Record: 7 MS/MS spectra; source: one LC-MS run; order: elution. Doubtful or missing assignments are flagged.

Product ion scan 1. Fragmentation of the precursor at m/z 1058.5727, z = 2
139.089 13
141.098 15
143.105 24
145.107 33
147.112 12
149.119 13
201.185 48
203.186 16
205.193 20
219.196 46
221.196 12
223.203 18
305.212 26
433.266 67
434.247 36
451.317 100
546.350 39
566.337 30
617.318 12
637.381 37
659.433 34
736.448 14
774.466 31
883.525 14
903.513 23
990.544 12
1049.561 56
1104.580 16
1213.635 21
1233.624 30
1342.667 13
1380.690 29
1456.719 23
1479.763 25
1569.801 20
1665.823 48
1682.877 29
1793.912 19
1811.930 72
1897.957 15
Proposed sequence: (+304.21)-QLLN(+0.98)ESNEFVADK(+304.21), secure, 99%
Modified residues: an iTRAQ 8-plex tag on the N-terminus, deamidation on N4 and an iTRAQ 8-plex tag on K13
Calculated mass: 2115.1309 Da
Precursor mass error: -0.0 ppm
Stretches of unproven order: none
Peak labels:
305.212 whole tag
433.266 b1
451.317 y1
546.350 b2
566.337 y2
637.381 y3
659.433 b3
736.448 y4
774.466 b4
883.525 y5
903.513 b5
990.544 b6
1049.561 precursor-18(2+)
1104.580 b7
1213.635 y8
1233.624 b8
1342.667 y9
1380.690 b9
1479.763 b10
1665.823 b12

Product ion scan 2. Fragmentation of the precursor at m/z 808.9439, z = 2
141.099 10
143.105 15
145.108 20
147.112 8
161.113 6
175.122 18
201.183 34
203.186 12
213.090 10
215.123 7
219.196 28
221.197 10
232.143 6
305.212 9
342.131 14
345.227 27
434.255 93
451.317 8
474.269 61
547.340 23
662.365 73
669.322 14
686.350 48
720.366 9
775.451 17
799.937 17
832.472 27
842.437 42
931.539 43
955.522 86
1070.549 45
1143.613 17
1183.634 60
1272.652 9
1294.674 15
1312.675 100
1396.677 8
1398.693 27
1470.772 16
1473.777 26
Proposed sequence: unknown

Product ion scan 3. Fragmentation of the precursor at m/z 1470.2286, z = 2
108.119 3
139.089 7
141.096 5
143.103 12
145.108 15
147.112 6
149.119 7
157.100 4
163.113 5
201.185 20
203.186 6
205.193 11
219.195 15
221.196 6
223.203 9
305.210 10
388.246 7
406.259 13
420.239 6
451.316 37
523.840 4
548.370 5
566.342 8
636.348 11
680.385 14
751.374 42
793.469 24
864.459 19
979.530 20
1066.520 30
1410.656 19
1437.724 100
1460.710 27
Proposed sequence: (+304.21)-TTEDISDSWASM(+15.99)TTIADLNDK(+304.21) isolated at M+1, secure, 98%
Modified residues: an iTRAQ 8-plex tag on the N-terminus, oxidation on M12 and an iTRAQ 8-plex tag on K21
Calculated mass: 2937.4375 Da
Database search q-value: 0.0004
Protein: Alpha-galactosidase (LLUT_LOCUS28614, A0AAV1Y352)
Stretches of unproven order: T2-E3, S6-D7, S8-A10, S11-I15, A16-D17
Peak labels:
305.210 whole tag
406.259 b1
451.316 y1
566.342 y2
636.348 b3
680.385 y3
751.374 b4
793.469 y4
864.459 b5
979.530 y6
1066.520 b7
1410.656 b10
1437.724 precursor-64(2+)
1460.710 precursor-18(2+)

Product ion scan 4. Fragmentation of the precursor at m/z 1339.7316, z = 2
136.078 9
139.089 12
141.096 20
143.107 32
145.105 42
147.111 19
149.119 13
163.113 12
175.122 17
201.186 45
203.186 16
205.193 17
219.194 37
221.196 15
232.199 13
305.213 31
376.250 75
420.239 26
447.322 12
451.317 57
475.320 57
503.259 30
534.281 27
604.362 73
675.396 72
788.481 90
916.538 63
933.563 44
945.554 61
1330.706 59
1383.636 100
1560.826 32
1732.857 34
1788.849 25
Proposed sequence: (+304.21)-AVEAIQSIETVEGNGGPGTIK(+304.21), uncertain, 45%; alternatively (+304.21)-AVEAIQSVENVEGN(+0.98)GGPGTIK(+304.21), outside chance, 30%; alternatively (+304.21)-AVEAIQSVENVEGNGGPGTIK(+304.21) isolated at M+1, outside chance, 5%
Peak labels for the first candidate:
305.213 whole tag
376.250 b1
447.322 a2
451.317 y1
475.320 b2
604.362 b3
675.396 b4
788.481 b5
916.538 b6
933.563 y7

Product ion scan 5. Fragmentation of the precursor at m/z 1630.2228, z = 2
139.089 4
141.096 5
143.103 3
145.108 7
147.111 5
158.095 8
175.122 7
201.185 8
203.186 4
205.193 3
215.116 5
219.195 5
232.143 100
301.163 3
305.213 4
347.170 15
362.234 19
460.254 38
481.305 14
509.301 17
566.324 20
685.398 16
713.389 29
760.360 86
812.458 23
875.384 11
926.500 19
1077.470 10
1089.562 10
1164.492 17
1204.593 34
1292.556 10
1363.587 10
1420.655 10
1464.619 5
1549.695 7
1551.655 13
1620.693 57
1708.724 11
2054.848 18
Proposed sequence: (+304.21)-GFGFVNYDSEEAASTAQSAM(+15.99)DGQDLN(+0.98)GR isolated at M+1, probable, 90%
Modified residues: an iTRAQ 8-plex tag on the N-terminus, oxidation on M20 and deamidation on N26
Calculated mass: 3257.4362 Da
Protein: RRM domain-containing protein (LLUT_LOCUS29101, A0AAV1Y205)
Stretches of unproven order: S9-E10, A12-M20, G22-D24
Peak labels:
158.095 y1-17
175.122 y1
215.116 y2-17
232.143 y2
305.213 whole tag
347.170 y3
362.234 b1
460.254 y4
481.305 a2
509.301 b2
566.324 b3
685.398 a4
713.389 b4
760.360 y7
812.458 b5
875.384 y8
926.500 b6
1089.562 b7
1204.593 b8
1420.655 b10
1549.695 b11
1620.693 precursor-18(2+)
2054.848 y20

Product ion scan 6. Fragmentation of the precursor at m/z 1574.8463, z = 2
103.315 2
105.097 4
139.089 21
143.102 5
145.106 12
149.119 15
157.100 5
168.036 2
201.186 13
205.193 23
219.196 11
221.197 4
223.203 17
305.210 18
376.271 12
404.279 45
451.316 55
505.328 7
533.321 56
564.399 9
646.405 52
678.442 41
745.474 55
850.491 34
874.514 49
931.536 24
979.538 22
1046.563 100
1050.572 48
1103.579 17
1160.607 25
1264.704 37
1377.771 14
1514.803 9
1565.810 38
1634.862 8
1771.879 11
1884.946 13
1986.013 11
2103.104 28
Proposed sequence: (+304.21)-VEVVEGN(+0.98)GGPGTIQ(+0.98)QITIAEGDNIK(+304.21), uncertain, 45%; alternatively (+304.21)-VEVVEGN(+0.98)GGPGTIQQ(+0.98)ITIAEGDNIK(+304.21), outside chance, 35%
Peak labels for the first candidate:
305.210 whole tag
404.279 b1
451.316 y1
505.328 a2
533.321 b2
564.399 y2
678.442 y3
850.491 y5
979.538 y6
1050.572 y7
1264.704 y9
1377.771 y10
1514.803 b13
1565.810 precursor-18(2+)
1634.862 y12
1771.879 b15
1986.013 b17

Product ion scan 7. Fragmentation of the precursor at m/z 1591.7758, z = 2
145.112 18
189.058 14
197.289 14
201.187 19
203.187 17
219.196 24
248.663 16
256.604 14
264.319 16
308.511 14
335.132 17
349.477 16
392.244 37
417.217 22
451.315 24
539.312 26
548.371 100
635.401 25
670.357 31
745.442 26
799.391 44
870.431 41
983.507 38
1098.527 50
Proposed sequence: (+304.21)-SFMEAIDAIDN(+0.98)GINQYDTDQSPK(+304.21) isolated at M+1, favoured, 65%; alternatively (+304.21)-SFMEAIDAIDNGIN(+0.98)QYDTDQSPK(+304.21) isolated at M+1, outside chance, 10%; alternatively (+304.21)-SFMEAIDAIDN(+0.98)GIN(+0.98)QYDTDQSPK(+304.21), outside chance, 5%
Peak labels for the first candidate:
392.244 b1
451.315 y1
539.312 b2
548.371 y2
635.401 y3
670.357 b3
745.442 y4-18
799.391 b4
870.431 b5
983.507 b6
1098.527 b7

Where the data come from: Organisms in this study: Lupinus albus and Lupinus mutabilis. Conditions of this sample: material: embryonic axes; time: 96 h in vitro culture; medium: Heller medium. Enzyme used for proteolysis: trypsin. Instrument: Q Exactive.